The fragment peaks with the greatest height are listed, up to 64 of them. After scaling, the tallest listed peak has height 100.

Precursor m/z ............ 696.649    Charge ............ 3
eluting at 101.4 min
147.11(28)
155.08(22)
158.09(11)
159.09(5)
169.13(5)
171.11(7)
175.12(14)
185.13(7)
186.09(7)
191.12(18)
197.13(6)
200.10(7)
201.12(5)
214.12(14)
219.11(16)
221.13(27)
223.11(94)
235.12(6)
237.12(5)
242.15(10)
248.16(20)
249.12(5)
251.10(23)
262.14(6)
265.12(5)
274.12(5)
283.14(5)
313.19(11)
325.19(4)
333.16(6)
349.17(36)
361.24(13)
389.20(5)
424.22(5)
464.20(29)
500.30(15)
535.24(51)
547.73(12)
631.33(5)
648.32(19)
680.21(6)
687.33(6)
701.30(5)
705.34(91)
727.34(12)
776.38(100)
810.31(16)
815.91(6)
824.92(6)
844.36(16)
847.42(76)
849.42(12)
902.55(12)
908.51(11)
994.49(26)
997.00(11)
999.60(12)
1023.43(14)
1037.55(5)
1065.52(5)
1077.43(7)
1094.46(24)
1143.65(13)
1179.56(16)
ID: SYDGNC[Carbamidomethyl]LVNAFAAGLADSDK 0.99
Formula: C88H134N24O33S
Theoretical neutral mass: 2086.9266 Da
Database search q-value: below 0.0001
From protein: Phosphoribosylformylglycinamidine synthase subunit PurL (purL, A1B943)
Taxon: Paracoccus denitrificans
Peak identities:
147.11 → y1
158.09 → NA-CO internal
171.11 → GL internal
185.13 → LA internal
186.09 → NA internal
191.12 → AF-CO internal
200.10 → AAG internal
214.12 → VN internal
219.11 → AF internal
223.11 → a2
242.15 → AGL internal
251.10 → b2
262.14 → y2
274.12 → C[Carbamidomethyl]L internal
313.19 → AAGL internal
333.16 → NAF internal
349.17 → y3
424.22 → y9++
464.20 → y4
535.24 → y5
648.32 → y6
680.21 → b6-NH3
687.33 → y7-H2O
705.34 → y7
776.38 → y8
810.31 → b7
847.42 → y9
994.49 → y10
1023.43 → b9
1065.52 → y11
1077.43 → b10-NH3
1094.46 → b10
1179.56 → y12

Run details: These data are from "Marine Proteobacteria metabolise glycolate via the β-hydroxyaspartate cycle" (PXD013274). In terms of species, the sample is from Paracoccus denitrificans PD1222. Conditions of this sample: strain: PD1222; material: cells; time: mid-exponential phase; extract: SDS lysate, tryptic peptides (SP3). Proteolysis was carried out with trypsin. The mass spectrometer used for acquisition was Q Exactive.